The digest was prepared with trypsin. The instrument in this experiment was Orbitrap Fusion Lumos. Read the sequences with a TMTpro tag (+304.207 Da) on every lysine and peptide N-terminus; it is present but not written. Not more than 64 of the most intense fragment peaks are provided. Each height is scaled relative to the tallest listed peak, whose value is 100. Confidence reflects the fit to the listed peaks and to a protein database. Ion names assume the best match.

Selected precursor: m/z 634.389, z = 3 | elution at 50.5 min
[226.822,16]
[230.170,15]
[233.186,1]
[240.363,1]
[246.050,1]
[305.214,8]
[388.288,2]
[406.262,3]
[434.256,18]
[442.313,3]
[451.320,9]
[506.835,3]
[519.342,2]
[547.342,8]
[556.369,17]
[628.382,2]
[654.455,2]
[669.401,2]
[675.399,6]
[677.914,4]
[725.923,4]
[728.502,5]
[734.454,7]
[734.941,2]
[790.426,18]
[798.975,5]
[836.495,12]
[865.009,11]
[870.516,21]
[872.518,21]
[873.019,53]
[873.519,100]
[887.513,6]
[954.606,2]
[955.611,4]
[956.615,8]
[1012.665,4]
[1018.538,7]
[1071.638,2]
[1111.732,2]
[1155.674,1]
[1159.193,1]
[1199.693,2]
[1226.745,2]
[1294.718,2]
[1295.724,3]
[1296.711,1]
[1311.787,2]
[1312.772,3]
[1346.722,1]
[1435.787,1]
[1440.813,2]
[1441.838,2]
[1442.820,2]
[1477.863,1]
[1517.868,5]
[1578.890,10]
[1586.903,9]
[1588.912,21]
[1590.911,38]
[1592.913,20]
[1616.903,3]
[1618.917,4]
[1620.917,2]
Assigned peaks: intact tag (305.21), a1 (406.26), b1 (434.26), y2++ (442.31), y1 (451.32), y3++ (506.84), a2 (519.34), b2 (547.34), y4++ (556.37), prec-H2O+++ (628.38), y6-NH3++ (669.40), b3 (675.40), y6++ (677.91), b7++ (725.92), y7++ (734.45), b4 (790.43), y3 (1012.67), b6 (1018.54), y4 (1111.73)
Suggested sequence: EIQDVEKK
Match confidence: high
Also possible: nothing close
Mods: only the fixed ones | Elemental formula: C66[13C]21H148N14[15N]6O25 | Calculated mass: 1900.1451 Da | Bond coverage: 7 of 7 | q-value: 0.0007 | Precursor neutral mass: 1900.145 Da | Order not shown by the fragments: none